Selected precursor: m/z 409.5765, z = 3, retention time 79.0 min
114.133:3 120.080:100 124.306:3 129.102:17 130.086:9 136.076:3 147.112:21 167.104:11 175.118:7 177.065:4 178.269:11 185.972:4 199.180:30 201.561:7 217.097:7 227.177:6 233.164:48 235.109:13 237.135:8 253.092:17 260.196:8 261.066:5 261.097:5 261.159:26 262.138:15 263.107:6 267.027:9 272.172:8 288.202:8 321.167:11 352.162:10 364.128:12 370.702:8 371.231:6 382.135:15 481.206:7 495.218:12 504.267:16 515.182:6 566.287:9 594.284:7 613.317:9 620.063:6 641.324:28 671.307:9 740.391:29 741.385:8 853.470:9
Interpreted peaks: 147.11 (y1), 260.20 (y2), 504.27 (y4), 641.32 (y5), 321.17 (y5 2+), 740.39 (y6), 370.70 (y6 2+), 853.47 (y7), 227.18 (b2), 129.10 (y1-H2O), 130.09 (y1-NH3), 371.23 (y3-H2O), 199.18 (a2), 233.16 (internal IF-CO), 237.14 (internal VH), 253.09 (internal HD), 261.16 (internal IF), 352.16 (internal VHD), 382.14 (internal HDE), 481.21 (internal VHDE), 495.22 (internal HDEL), 120.08 (imm. F)
Assignment: IIFLVHDELK
Confidence: confident, 99%
PTMs: none
Formula: C59H95N13O15
Monoisotopic mass: 1225.7071 Da
Matched intensity: 69%
Protein match: Proteasome subunit alpha type (g.15259, A0A1B6GTG8)

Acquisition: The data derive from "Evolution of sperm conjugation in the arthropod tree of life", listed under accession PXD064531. Sample conditions: organism: Cuerna striata; material: spermatostyles (pooled from several males); extract: SDS-PAGE gel slice, in-gel tryptic digest; fraction: gel slice 3. Enzymatic digestion was performed using trypsin. The spectra were recorded on Orbitrap Fusion Lumos.